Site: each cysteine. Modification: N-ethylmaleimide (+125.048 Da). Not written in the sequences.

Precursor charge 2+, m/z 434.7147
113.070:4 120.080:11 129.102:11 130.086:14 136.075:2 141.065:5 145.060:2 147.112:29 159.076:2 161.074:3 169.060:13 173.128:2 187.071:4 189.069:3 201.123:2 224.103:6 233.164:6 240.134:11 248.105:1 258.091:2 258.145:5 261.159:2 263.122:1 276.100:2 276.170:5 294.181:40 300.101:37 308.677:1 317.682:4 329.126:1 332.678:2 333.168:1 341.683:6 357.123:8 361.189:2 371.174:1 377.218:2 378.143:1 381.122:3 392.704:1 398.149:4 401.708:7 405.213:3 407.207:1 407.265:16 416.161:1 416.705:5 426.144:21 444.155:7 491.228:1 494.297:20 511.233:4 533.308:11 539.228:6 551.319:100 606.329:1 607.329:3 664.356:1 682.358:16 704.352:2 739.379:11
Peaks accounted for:
imm(F)	120.080
y(1)-H2O	129.102
y(1)-NH3	130.086
GS internal	145.060
y(1)	147.112
a(2)	159.076
GM-CO internal	161.074
b(2)-H2O	169.060
SL-CO internal	173.128
b(2)	187.071
GM internal	189.069
SL internal	201.123
LF-CO internal	233.164
GSL-H2O internal	240.134
MGS-H2O internal	258.091
GSL internal	258.145
LF internal	261.159
MGS internal	276.100
y(2)-H2O	276.170
y(2)	294.181
b(3)-H2O	300.101
y(6)-H2O++	332.678
y(6)-NH3++	333.168
y(6)++	341.683
b(4)-H2O	357.123
y(7)-H2O++	361.189
GSLF internal	405.213
y(3)	407.265
b(5)-H2O	444.155
y(4)	494.297
y(5)-H2O	533.308
y(5)	551.319
y(6)	682.358
y(7)	739.379
Call: EGMGSLFK
Assignment confidence: very strong, 99%
Mods: none; Chemical formula: C38H61N9O12S; Intensity explained: 81%; Backbone bonds with an ion: 7 of 7; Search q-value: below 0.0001; Residues the ladder does not order: none

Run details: Species listed for the study: Yarrowia lipolytica and Rhodotorula toruloides. Experimental condition: strain: IFO0880; material: cells; method: label-free data-dependent acquisition, Orbitrap Fusion Lumos. Digestion protease: trypsin. Spectra were acquired by HCD fragmentation.